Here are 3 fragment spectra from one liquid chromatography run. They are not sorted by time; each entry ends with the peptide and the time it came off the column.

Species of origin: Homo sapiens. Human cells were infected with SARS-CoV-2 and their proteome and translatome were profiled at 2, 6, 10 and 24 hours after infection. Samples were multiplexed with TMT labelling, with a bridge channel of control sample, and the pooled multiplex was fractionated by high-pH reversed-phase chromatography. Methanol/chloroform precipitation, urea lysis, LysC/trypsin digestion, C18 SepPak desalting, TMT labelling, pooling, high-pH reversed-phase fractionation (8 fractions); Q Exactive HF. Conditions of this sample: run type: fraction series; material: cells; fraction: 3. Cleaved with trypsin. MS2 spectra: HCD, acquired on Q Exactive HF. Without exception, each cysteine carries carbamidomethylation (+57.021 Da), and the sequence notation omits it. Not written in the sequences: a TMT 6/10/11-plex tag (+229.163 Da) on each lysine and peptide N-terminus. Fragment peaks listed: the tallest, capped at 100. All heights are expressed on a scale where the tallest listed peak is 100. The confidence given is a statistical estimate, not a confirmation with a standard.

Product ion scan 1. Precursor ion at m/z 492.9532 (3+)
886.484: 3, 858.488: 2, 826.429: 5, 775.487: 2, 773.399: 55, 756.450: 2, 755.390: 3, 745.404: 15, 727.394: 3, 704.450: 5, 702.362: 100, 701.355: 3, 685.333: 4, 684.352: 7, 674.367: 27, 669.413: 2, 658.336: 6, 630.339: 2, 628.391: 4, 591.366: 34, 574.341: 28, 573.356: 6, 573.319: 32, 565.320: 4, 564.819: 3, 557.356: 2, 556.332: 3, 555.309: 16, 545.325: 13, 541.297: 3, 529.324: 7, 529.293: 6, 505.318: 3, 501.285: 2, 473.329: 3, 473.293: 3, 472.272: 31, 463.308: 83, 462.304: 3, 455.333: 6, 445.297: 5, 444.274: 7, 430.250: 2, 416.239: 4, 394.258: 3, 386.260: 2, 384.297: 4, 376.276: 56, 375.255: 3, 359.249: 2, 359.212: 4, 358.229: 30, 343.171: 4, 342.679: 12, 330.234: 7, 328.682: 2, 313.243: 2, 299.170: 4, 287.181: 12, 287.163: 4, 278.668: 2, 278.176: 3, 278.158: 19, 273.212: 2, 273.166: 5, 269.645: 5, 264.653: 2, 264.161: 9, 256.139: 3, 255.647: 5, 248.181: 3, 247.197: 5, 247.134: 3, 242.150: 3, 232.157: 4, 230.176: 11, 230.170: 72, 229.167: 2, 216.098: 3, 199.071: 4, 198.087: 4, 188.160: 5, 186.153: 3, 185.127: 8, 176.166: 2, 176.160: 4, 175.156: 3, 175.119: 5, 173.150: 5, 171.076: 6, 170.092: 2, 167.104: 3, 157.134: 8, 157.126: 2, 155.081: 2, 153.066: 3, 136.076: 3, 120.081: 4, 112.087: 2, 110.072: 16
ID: QNTEALQSK
Match probability: 99%
Ion assignments:
157.13 internal-AL-CO
185.13 internal-AL
198.09 internal-NT-H2O
216.10 internal-NT
230.17 intact tag
232.16 y2++
242.15 internal-LQ
287.18 y3-H2O++
330.23 a1
358.23 b1
359.25 y1-NH3
376.28 y1
444.27 a2
445.30 y2-H2O
463.31 y2
472.27 b2
545.33 a3
555.31 b3-H2O
573.32 b3
573.36 y3-H2O
574.34 y3-NH3
591.37 y3
674.37 a4
684.35 b4-H2O
685.33 b4-NH3
702.36 b4
704.45 y4
745.40 a5
755.39 b5-H2O
773.40 b5
775.49 y5
858.49 a6
886.48 b6
RT: 23.9 min

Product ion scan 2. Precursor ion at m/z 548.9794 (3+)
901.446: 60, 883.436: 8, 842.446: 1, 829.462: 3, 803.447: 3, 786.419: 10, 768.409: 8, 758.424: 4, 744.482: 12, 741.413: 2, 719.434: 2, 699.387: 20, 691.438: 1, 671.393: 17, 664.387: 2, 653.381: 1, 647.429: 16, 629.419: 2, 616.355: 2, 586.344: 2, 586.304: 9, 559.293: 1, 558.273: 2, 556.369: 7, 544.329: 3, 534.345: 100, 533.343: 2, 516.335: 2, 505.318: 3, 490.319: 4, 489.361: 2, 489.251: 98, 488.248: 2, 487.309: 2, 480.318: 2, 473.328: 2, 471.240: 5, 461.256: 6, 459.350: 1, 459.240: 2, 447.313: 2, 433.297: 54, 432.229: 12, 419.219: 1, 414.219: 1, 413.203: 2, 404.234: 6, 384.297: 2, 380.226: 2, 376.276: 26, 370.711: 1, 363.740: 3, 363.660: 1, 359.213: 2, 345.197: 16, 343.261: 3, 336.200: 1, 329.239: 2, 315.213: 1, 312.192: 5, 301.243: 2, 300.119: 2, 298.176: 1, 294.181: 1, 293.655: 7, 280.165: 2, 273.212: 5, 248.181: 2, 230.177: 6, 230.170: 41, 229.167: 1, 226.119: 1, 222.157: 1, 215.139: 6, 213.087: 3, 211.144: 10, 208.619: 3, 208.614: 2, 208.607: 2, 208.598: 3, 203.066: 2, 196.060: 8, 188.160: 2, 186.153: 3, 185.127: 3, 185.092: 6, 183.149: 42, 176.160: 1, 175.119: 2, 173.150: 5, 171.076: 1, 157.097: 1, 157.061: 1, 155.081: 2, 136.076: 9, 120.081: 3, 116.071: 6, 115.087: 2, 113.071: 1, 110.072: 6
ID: DSGPLSDPITGK
Match probability: 99%
Ion assignments:
155.08 internal-GP
183.15 internal-PL-CO
185.09 internal-DP-CO
203.07 internal-SD
211.14 internal-PL
213.09 internal-DP
215.14 internal-IT
230.17 intact tag
280.17 internal-PLS-H2O
294.18 internal-PIT-H2O
298.18 internal-PLS
300.12 internal-SDP
312.19 internal-PIT
315.21 y4-H2O++
345.20 b1
363.74 y5-H2O++
376.28 y1
404.23 a2
413.20 internal-PLSD
414.22 b2-H2O
432.23 b2
433.30 y2
461.26 a3
471.24 b3-H2O
489.25 b3
516.34 y3-H2O
534.35 y3
586.30 b4
629.42 y4-H2O
647.43 y4
671.39 a5
699.39 b5
744.48 y5
758.42 a6
768.41 b6-H2O
786.42 b6
883.44 b7-H2O
901.45 b7
RT: 67.0 min

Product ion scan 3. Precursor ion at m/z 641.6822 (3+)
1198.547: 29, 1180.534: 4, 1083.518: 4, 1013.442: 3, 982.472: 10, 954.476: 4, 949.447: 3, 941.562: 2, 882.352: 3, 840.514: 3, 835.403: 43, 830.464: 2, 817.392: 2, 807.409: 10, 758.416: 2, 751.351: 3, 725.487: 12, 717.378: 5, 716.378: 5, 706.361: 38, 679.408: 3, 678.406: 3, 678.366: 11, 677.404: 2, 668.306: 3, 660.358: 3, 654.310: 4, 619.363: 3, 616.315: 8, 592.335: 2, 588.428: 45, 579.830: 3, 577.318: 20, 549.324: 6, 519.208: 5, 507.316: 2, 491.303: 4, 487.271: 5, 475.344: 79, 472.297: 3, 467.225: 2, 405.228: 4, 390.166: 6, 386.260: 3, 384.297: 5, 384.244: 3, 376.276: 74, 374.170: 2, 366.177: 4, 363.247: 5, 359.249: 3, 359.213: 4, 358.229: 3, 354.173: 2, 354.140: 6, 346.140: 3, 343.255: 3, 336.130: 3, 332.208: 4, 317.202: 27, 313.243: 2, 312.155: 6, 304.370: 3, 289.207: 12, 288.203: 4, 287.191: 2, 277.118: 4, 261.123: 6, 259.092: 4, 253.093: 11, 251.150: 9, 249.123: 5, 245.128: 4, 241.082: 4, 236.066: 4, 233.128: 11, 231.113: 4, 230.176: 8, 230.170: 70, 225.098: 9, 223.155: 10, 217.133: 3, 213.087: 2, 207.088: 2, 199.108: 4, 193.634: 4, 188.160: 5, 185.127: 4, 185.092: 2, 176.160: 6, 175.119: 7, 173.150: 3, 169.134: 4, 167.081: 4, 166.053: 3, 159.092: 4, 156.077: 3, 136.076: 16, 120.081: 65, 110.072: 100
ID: SPYQ[Deamidated]EFTDHLVK
Match probability: 99%
Ion assignments:
110.07 imm. H
120.08 imm. F
136.08 imm. Y
223.16 internal-HL-CO
225.10 internal-DH-CO
230.17 intact tag
231.11 internal-FT-H2O
233.13 internal-PY-CO
241.08 internal-Q[Deamidated]E-H2O
249.12 internal-FT
251.15 internal-HL
253.09 internal-DH
259.09 internal-Q[Deamidated]E
261.12 internal-PY
277.12 internal-EF
289.21 a1
317.20 b1
336.13 internal-TDH-H2O
354.14 internal-TDH
359.25 y1-NH3
363.25 y4++
366.18 internal-DHL
376.28 y1
386.26 a2
390.17 internal-PYQ[Deamidated]
467.23 internal-TDHL
475.34 y2
519.21 internal-PYQ[Deamidated]E
549.32 a3
577.32 b3
588.43 y3
668.31 b9++
678.37 a4
706.36 b4
725.49 y4
807.41 a5
817.39 b5-H2O
835.40 b5
840.51 y5
941.56 y6
954.48 a6
982.47 b6
1083.52 b7
1180.53 b8-H2O
1198.55 b8
RT: 84.9 min